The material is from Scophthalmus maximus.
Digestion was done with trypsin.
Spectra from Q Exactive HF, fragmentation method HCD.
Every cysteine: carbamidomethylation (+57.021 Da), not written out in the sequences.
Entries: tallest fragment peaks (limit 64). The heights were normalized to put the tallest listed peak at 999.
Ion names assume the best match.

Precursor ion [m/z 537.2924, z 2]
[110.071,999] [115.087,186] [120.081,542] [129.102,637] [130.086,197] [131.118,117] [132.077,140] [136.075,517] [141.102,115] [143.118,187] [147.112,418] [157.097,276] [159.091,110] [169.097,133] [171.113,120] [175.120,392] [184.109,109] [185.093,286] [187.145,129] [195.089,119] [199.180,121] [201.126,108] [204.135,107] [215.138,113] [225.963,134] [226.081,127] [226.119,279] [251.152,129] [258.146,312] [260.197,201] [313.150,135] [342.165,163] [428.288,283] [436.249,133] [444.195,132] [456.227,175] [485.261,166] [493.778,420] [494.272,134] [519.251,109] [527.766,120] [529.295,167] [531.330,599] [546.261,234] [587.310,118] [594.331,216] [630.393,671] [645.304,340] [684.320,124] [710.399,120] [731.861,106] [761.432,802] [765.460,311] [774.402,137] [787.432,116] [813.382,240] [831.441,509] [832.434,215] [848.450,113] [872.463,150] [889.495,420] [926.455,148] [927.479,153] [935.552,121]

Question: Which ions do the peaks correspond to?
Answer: 761.432 y7 | 630.393 y6 | 531.330 y5 | 493.778 y9^2+ | 889.495 y8 | 175.120 y1 | 258.146 int(VSA) | 185.093 b2 | 157.097 a2 | 456.227 int(PQMV) | 485.261 y9-NH3^2+ | 872.463 y8-NH3 | 313.150 b3 | 436.249 y8-H2O^2+ | 444.195 b4

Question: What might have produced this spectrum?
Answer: SPQMVSAVVR (99%)

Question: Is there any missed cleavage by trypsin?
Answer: Missed cleavages: none.

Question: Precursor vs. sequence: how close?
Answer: The expected m/z is 537.2922, making the error +0.3 ppm.